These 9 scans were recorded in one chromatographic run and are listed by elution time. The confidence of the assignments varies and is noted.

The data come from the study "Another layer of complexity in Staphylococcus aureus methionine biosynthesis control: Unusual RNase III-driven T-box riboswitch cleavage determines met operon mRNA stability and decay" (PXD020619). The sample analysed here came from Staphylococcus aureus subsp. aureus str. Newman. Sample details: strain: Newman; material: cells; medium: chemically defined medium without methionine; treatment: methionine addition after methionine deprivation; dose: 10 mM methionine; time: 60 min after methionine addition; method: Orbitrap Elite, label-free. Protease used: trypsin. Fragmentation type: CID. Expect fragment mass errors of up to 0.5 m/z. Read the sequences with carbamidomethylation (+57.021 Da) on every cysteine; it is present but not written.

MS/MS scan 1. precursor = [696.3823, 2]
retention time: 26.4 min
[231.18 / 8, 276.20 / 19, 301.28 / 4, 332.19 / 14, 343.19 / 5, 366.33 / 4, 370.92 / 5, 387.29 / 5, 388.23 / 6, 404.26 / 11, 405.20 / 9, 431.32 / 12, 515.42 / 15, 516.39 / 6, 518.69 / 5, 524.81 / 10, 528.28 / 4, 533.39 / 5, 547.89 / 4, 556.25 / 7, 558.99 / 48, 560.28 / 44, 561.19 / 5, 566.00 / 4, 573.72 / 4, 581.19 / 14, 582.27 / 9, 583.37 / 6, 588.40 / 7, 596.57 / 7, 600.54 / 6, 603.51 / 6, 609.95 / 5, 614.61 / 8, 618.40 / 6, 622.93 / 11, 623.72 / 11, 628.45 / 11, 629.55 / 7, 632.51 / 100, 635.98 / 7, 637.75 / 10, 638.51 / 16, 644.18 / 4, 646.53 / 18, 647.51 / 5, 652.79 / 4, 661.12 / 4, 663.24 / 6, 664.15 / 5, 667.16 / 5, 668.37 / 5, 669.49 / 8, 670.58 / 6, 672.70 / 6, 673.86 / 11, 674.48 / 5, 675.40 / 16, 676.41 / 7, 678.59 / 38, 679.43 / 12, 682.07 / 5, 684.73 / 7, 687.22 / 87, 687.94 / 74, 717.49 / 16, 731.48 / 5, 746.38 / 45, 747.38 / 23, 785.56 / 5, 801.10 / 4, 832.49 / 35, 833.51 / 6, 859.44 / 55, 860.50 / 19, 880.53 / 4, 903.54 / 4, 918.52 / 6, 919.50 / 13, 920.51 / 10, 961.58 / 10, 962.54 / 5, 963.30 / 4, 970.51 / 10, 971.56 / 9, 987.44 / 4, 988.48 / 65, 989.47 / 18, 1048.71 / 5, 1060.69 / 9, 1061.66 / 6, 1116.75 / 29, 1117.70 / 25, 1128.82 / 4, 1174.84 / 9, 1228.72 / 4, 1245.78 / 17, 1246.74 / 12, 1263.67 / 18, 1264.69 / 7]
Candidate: KFKEIADEVNAK (99%)
Molecular formula: C62H102N16O20
From protein: Serine hydroxymethyltransferase (glyA, A6QIV7)
Protein positions: 182-193
Labelled peaks:
276.20 b2
332.19 y3
387.29 b3-17
404.26 b3
431.32 y4
515.42 b4-18
533.39 b4
558.99 y10^2+
560.28 y5
561.19 y5 iso1
618.40 a5
628.45 b5-18
632.51 y11^2+
646.53 b5
647.51 b5 iso1
675.40 y6
676.41 y6 iso1
687.22 precursor-18^2+
717.49 b6
746.38 y7
747.38 y7 iso1
832.49 b7
833.51 b7 iso1
859.44 y8
860.50 y8 iso1
961.58 b8
962.54 b8 iso1
970.51 y9-18
988.48 y9
989.47 y9 iso1
1060.69 b9
1061.66 b9 iso1
1116.75 y10
1117.70 y10 iso1
1228.72 b11-17
1263.67 y11
1264.69 y11 iso1

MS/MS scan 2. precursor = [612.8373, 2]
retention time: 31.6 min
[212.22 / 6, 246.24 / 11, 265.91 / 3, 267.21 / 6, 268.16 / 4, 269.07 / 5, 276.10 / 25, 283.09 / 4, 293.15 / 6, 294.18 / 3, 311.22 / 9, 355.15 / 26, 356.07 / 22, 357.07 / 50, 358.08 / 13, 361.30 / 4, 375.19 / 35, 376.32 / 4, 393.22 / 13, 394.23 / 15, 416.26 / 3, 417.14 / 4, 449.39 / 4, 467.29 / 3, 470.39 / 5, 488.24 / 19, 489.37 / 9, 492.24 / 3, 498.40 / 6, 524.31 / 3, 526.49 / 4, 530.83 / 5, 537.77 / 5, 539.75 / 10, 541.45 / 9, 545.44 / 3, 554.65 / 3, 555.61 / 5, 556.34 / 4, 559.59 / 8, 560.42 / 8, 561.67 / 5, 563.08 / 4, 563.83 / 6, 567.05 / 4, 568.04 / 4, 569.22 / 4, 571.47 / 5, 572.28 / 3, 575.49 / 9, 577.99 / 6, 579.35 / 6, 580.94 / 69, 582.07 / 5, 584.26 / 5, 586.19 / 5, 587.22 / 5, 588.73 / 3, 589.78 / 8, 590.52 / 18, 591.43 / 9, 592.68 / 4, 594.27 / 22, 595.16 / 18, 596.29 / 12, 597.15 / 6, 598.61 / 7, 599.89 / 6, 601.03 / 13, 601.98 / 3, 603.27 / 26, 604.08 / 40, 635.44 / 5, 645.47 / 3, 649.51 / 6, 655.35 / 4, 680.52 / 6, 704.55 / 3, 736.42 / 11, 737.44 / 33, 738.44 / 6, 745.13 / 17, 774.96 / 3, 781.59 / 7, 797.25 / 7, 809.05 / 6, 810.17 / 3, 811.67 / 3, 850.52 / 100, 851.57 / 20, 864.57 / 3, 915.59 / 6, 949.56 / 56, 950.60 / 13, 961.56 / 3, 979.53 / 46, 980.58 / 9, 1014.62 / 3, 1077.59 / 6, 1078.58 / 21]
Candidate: M(ox)KVIFTQDVK (99%)
Molecular formula: C55H93N13O16S
From protein: Large ribosomal subunit protein bL9 (rplI, A6QD54)
Protein positions: 1-10
Labelled peaks:
246.24 y2
276.10 b2
361.30 y3
375.19 b3
376.32 b3 iso1
470.39 b4-18
488.24 b4
604.08 precursor-18^2+
635.44 b5
736.42 b6
737.44 y6
738.44 y6 iso1
850.52 y7
851.57 y7 iso1
864.57 b7
949.56 y8
950.60 y8 iso1
961.56 b8-18
979.53 b8
980.58 b8 iso1
1077.59 y9
1078.58 b9

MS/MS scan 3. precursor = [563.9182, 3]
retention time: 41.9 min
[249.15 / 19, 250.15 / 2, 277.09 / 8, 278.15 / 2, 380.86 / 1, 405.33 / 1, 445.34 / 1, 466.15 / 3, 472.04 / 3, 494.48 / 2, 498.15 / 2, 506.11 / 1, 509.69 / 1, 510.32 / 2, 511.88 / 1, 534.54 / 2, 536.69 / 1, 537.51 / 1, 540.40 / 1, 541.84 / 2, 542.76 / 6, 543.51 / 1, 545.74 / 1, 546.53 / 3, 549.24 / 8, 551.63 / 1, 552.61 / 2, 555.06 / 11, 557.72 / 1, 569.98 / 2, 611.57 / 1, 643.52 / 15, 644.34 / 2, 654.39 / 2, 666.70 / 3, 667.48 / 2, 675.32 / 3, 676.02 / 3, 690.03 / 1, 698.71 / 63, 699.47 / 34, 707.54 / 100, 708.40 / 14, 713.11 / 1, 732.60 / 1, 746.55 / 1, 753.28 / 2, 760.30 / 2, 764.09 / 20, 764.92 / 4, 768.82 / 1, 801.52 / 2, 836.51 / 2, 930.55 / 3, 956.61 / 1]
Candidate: YLQM(ox)AHEFCPYSK (55%); alternatively YLQMSHEFCPYSK (45%)
Labelled peaks, assuming the first:
249.15 a2
277.09 b2 or b4^2+
472.04 y11^3+
494.48 y4
643.52 y10^2+
698.71 y11-18^2+
707.54 y11^2+
760.30 b6
764.09 y12^2+
801.52 y6
930.55 y7

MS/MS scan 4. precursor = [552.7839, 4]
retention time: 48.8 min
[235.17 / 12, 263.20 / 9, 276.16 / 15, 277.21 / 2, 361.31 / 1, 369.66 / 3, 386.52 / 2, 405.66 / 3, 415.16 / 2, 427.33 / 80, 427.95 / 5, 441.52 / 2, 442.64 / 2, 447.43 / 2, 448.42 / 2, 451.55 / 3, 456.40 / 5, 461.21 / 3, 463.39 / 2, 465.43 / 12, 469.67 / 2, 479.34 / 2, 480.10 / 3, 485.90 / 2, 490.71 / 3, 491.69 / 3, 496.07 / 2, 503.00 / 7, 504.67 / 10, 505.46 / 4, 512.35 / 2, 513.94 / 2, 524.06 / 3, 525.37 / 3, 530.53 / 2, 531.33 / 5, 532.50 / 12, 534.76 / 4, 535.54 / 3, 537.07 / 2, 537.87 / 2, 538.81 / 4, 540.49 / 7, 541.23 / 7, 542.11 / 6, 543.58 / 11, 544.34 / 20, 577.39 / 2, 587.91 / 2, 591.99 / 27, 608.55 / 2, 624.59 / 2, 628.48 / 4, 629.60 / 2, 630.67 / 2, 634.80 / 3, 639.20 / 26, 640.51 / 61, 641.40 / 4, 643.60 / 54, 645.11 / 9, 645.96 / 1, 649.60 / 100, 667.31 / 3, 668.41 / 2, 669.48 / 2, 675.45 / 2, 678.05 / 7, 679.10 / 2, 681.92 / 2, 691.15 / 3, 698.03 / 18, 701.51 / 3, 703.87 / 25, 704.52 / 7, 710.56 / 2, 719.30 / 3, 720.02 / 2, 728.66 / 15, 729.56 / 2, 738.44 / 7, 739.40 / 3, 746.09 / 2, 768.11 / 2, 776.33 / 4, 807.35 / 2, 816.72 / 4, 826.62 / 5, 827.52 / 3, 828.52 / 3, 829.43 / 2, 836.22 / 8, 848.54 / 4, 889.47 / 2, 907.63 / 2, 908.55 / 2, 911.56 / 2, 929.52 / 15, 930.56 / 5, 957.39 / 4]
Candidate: VYGKEPPGTPPM(ox)TVPHLDTR (99%)
Molecular formula: C98H154N26O30S
From protein: Probable malate:quinone oxidoreductase 2 (mqo2, P65424)
Protein positions: 288-307
Labelled peaks:
235.17 a2
263.20 b2
276.16 y2
427.33 y11^3+
465.43 b9^2+
543.58 y9^2+
577.39 b5
591.99 y10^2+
640.51 y11^2+
645.11 b18^3+
649.60 y18^3+
703.87 y19^3+
738.44 y6
739.40 y6 iso1
929.52 b9
930.56 b9 iso1

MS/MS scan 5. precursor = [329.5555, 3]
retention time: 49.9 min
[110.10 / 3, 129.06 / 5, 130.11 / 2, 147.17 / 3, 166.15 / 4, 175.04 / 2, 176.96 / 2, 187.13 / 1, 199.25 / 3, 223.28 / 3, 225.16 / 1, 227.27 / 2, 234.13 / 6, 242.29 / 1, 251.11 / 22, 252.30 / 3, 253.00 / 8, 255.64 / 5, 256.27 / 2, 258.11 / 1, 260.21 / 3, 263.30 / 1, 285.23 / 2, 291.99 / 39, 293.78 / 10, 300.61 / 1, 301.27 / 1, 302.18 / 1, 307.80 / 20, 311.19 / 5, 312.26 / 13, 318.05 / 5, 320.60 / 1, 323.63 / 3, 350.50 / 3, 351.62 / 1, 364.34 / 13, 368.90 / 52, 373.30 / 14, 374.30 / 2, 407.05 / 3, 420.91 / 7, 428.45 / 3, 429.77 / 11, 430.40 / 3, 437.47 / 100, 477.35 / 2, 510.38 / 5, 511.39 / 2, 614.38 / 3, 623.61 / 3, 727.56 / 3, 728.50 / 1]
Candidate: IHLLHLLK (99%)
Molecular formula: C48H83N13O9
From protein: Uncharacterized protein (NWMN_1653, A0A0H3KDD9)
Protein positions: 223-230
Labelled peaks:
110.10 imm. H
147.17 y1
223.28 a2
251.11 b2
255.64 y4^2+
260.21 y2
291.99 y7^3+
307.80 b5^2+
312.26 y5^2+
364.34 b3 or b6^2+
368.90 y6^2+
373.30 y3
374.30 y3 iso1
420.91 b7^2+
437.47 y7^2+
477.35 b4
510.38 y4
511.39 y4 iso1
614.38 b5
623.61 y5
727.56 b6
728.50 b6 iso1

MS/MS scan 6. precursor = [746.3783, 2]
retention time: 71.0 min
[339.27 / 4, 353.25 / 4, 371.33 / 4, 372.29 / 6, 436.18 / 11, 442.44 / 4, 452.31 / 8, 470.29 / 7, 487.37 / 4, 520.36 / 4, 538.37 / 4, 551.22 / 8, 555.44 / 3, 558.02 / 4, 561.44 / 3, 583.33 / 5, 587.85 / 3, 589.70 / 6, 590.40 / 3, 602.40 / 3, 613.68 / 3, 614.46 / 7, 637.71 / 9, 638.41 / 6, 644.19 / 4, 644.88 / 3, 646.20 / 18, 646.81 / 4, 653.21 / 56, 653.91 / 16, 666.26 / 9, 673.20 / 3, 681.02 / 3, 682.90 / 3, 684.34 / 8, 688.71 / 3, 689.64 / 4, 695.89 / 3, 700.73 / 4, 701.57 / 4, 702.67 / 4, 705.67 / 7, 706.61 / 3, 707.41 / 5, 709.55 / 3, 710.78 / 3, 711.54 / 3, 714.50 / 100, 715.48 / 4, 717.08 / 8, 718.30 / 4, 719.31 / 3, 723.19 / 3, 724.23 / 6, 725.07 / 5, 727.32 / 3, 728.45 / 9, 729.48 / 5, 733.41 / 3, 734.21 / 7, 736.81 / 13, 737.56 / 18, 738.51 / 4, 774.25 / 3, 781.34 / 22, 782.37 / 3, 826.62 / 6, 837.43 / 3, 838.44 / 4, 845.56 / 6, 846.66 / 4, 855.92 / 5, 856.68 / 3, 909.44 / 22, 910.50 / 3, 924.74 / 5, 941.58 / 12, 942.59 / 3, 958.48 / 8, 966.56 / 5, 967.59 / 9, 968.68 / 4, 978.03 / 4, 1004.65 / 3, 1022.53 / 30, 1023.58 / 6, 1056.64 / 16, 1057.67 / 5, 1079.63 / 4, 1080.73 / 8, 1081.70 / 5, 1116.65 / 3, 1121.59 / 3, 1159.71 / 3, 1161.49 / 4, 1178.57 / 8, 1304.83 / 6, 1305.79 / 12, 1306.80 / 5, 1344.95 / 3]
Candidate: SLLGVLKDDDM(ox)NR (99%)
Molecular formula: C61H106N18O23S
From protein: Uncharacterized protein (NWMN_2209, A0A0H3KEM7)
Protein positions: 129-141
Labelled peaks:
353.25 b4-18
371.33 b4
436.18 y3
442.44 a5
452.31 b5-18
470.29 b5
551.22 y4
555.44 a6
666.26 y5
711.54 b7
737.56 precursor-18^2+
781.34 y6
782.37 y6 iso1
826.62 b8
909.44 y7
910.50 y7 iso1
941.58 b9
942.59 b9 iso1
1022.53 y8
1023.58 y8 iso1
1056.64 b10
1057.67 b10 iso1
1121.59 y9
1178.57 y10

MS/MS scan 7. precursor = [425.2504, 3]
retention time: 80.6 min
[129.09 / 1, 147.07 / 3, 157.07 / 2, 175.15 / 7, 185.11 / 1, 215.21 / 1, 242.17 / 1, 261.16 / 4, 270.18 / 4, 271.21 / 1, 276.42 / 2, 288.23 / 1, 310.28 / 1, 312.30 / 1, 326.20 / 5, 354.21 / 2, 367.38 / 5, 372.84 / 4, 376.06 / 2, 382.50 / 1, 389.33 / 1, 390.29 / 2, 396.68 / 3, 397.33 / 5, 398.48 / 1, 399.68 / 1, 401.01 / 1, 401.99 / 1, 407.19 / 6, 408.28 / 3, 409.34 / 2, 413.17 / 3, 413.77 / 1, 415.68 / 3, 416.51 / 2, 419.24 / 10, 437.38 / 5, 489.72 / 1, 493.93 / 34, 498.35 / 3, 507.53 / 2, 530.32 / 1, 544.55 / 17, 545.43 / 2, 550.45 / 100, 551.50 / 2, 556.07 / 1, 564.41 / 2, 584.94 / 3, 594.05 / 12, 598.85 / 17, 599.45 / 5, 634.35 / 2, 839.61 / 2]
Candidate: SSILELIKENK (99%)
Molecular formula: C56H100N14O19
From protein: Glucokinase (glk, A0A0H3K8S3)
Protein positions: 210-220
Labelled peaks:
157.07 b2-18
175.15 b2
261.16 y2
270.18 b3-18
367.38 y9^3+
372.84 y6^2+
419.24 precursor-18^3+
437.38 y7^2+
493.93 y8^2+
498.35 b9-18^2+
550.45 y9^2+
584.94 y10-18^2+
594.05 y10^2+

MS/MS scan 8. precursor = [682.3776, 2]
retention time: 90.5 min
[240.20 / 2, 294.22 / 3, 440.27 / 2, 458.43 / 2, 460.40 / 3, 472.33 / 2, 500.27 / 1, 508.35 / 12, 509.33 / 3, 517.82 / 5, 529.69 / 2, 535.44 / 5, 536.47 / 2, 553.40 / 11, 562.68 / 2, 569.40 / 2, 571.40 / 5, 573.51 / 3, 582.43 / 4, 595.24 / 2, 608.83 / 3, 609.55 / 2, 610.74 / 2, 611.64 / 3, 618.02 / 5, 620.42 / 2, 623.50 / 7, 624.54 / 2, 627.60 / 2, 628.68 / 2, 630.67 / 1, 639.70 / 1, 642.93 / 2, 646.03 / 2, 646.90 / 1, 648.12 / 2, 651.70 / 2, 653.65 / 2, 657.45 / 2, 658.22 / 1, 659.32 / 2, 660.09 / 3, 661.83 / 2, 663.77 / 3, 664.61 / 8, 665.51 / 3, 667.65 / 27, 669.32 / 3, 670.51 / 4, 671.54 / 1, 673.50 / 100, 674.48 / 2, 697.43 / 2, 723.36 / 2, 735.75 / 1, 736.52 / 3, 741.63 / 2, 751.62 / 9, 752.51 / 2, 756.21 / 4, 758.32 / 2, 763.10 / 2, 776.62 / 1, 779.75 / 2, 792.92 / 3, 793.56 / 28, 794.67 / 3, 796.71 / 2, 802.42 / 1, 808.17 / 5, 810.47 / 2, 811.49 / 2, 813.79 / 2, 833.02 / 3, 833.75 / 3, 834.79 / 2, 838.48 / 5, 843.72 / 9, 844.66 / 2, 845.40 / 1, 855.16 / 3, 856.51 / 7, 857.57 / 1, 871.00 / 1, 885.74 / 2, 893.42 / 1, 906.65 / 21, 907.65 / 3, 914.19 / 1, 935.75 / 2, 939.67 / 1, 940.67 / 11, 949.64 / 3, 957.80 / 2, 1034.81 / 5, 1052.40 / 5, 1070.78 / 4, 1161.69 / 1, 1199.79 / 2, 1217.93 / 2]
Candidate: EAEKLGLDTIFK (99%)
Molecular formula: C62H102N14O20
From protein: 3-isopropylmalate dehydratase large subunit (leuC, A6QIQ5)
Protein positions: 374-385
Labelled peaks:
294.22 y2
458.43 b4
508.35 y4
509.33 y4 iso1
553.40 b5-18
571.40 b5
582.43 y10^2+
618.02 y11^2+
623.50 y5
624.54 y5 iso1
673.50 precursor-18^2+
736.52 y6
741.63 b7
793.56 y7
794.67 y7 iso1
838.48 b8-18
856.51 b8
857.57 b8 iso1
906.65 y8
907.65 y8 iso1
940.67 b9-17
1034.81 y9
1070.78 b10

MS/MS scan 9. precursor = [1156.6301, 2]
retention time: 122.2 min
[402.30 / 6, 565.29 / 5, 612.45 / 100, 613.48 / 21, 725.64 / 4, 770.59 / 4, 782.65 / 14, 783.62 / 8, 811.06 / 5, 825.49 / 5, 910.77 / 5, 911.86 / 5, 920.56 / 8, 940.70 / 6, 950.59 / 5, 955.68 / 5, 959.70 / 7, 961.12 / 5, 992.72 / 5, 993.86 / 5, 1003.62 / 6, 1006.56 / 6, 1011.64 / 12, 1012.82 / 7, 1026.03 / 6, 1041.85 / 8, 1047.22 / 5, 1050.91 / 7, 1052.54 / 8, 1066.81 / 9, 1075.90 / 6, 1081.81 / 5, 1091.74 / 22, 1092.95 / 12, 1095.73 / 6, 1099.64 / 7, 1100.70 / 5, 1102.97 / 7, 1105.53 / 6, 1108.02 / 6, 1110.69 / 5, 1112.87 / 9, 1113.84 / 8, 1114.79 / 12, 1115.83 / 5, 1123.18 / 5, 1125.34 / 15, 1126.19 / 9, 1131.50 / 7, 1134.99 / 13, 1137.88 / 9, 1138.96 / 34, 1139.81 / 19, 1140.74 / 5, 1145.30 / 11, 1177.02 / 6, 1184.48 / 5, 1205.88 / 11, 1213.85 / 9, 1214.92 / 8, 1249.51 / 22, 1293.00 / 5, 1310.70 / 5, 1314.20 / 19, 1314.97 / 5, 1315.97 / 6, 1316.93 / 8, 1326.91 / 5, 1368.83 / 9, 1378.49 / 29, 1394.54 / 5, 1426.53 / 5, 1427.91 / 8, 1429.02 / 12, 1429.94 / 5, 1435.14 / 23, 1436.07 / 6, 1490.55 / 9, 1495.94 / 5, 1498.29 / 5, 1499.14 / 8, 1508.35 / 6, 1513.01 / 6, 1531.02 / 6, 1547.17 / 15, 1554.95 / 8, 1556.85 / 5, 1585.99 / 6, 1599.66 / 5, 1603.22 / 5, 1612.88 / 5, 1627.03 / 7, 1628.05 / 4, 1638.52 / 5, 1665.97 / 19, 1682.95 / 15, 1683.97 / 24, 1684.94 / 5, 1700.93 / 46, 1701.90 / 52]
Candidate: TNDELIAQTLTTTQGIPINIR (99%)
Molecular formula: C99H170N28O35
From protein: ATP-dependent helicase/deoxyribonuclease subunit B (addB, A6QFH7)
Protein positions: 904-924
Labelled peaks:
402.30 y3
612.45 y5
613.48 y5 iso1
725.64 y6
782.65 y7
783.62 y7 iso1
910.77 y8
1011.64 y9
1012.82 y9 iso1
1095.73 y10-17
1099.64 b10
1100.70 b10 iso1
1112.87 y10
1113.84 y10 iso1
1213.85 y11
1214.92 y11 iso1
1326.91 y12
1427.91 y13
1627.03 y15
1628.05 y15 iso1
1682.95 b16-18
1683.97 b16-17
1684.94 b16-17 iso1
1700.93 b16
1701.90 b16 iso1